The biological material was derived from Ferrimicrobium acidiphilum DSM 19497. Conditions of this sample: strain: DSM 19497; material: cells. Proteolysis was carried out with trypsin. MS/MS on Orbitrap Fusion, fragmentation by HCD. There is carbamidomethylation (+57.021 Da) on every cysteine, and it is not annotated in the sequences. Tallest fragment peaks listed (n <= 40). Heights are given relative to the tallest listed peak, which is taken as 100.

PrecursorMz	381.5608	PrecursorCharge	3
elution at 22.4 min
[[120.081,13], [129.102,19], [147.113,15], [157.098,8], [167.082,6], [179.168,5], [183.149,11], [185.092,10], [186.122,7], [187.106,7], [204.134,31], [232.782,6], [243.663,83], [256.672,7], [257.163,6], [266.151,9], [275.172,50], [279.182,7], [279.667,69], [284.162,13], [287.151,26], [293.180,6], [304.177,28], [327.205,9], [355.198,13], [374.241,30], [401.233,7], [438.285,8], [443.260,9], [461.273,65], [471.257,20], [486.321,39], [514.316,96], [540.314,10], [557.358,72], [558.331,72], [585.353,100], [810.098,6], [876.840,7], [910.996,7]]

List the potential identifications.
FRPIAPSVAGK (confidence 0.99)

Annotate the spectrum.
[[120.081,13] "imm F", [129.102,19] "y1-H2O", [147.113,15] "y1", [157.098,8] "internal PS-CO", [167.082,6] "internal PS-H2O", [179.168,5] "?", [183.149,11] "?", [185.092,10] "internal PS", [186.122,7] "y2-H2O", [187.106,7] "y2-NH3", [204.134,31] "y2", [232.782,6] "?", [243.663,83] "?", [256.672,7] "?", [257.163,6] "y3-H2O", [266.151,9] "internal PSV-H2O", [275.172,50] "y3", [279.182,7] "?", [279.667,69] "y6 2+", [284.162,13] "internal PSV", [287.151,26] "b2-NH3", [293.180,6] "b5 2+", [304.177,28] "b2", [327.205,9] "?", [355.198,13] "internal APSV", [374.241,30] "y4", [401.233,7] "b3", [438.285,8] "internal RPIA", [443.260,9] "y5-H2O", [461.273,65] "y5", [471.257,20] "?", [486.321,39] "a4", [514.316,96] "b4", [540.314,10] "y6-H2O", [557.358,72] "a5", [558.331,72] "y6", [585.353,100] "b5", [810.098,6] "?", [876.840,7] "?", [910.996,7] "?"]

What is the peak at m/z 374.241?
What appears at m/z 374.241 is y4, namely the last 4 residues (VAGK), charge 1+.

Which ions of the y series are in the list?
y1, y2, y3, y4, y5 and y6.